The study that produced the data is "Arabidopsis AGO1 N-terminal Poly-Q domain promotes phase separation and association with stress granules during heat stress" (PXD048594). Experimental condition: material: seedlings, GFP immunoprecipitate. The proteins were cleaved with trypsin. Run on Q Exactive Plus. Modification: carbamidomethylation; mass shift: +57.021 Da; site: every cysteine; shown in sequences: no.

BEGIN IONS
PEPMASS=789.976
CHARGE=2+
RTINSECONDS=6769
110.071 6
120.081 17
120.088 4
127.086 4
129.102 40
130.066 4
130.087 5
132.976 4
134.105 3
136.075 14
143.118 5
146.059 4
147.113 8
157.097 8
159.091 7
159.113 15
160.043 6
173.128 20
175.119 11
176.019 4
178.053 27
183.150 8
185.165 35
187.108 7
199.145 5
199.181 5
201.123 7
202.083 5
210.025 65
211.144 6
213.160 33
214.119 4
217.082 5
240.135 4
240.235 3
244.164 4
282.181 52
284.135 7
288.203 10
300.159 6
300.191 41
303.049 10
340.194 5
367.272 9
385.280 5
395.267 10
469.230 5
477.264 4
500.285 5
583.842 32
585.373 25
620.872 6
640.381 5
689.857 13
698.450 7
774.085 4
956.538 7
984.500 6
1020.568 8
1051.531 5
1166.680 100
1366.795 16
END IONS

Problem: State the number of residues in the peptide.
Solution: Length: 14 residues.

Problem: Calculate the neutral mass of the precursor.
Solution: The neutral mass is 1577.937 Da, from (m/z − 1.00728) × 2.

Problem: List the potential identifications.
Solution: VISIPLEELPNKVK, probability 99%

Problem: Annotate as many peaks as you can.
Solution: 129.102 y1-H2O, 130.087 y1-NH3, 147.113 y1, 173.128 int(IS-CO), 183.150 int(IP-CO), 185.165 a2, 201.123 int(IS), 211.144 int(IP), 213.160 b2, 282.181 b3-H2O, 300.191 b3, 395.267 b4-H2O, 469.230 int(PLEE), 583.842 y10²⁺, 585.373 y5, 640.381 y11²⁺, 698.450 y6, 956.538 y8, 1166.680 y10, 1366.795 y12